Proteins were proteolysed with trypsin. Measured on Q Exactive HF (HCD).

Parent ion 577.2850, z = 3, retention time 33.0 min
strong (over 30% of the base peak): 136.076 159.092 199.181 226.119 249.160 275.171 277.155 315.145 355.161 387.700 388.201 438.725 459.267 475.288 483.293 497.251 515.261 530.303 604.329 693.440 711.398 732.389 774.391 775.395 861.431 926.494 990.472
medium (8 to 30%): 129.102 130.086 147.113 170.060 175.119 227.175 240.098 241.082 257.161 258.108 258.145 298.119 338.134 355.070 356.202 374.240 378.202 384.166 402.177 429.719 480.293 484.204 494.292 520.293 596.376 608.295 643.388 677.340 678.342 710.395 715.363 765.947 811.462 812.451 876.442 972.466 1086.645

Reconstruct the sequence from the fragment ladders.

Precursor: m/z 577.2850; charge: 3+; neutral mass: 1728.833 Da.

Here is the y series, read from the C-terminus and starting from water plus a proton (19.018):
y1 147.113: +128.095 = K
y2 275.171: +128.058 = Q
y3 374.240: +99.069 = V
y4 475.288: +101.048 = T
y5 604.329: +129.041 = E
y6 732.389: +128.060 = Q
y7 861.431: +129.042 = E
y8 990.472: +129.041 = E
Remaining mass between the last y ion and MH+: 739.37 = an open gap

For the b series, read from the N-terminus and start from a proton (1.007):
b2 315.145: +314.138 = possibly Q + W (order not shown)
b3 402.177: +87.032 = S
b4 515.261: +113.084 = L/I

b 515.261 plus y 990.472 differs from the neutral mass plus two protons by 225.11 = possibly P + Q (order not shown)

Together the steps give (314.138 Da)SL(225.11 Da)EEQETVQK, with each open stretch written as its mass. L = Leu or Ile.

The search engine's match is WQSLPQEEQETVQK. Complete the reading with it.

The gap of 314.138 is WQ, calculated 314.138.
The gap of 225.11 is PQ, calculated 225.111.
The whole peptide comes to 1728.832 Da, against 1728.833 measured.

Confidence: confident
Fragment matches:
147.113 → y1 +K
275.171 → y2 +Q
374.240 → y3 +V
475.288 → y4 +T
604.329 → y5 +E
732.389 → y6 +Q
861.431 → y7 +E
990.472 → y8 +E
608.295 → y10++ +PQ
315.145 → b2 +WQ
402.177 → b3 +S
515.261 → b4 +L
129.102 → y1-H2O
130.086 → y1-NH3
257.161 → y2-H2O
258.145 → y2-NH3
715.363 → y6-NH3
972.466 → y8-H2O
298.119 → b2-NH3
384.166 → b3-H2O
497.251 → b4-H2O
355.161 → internal PQE
484.204 → internal PQEE
159.092 → W immonium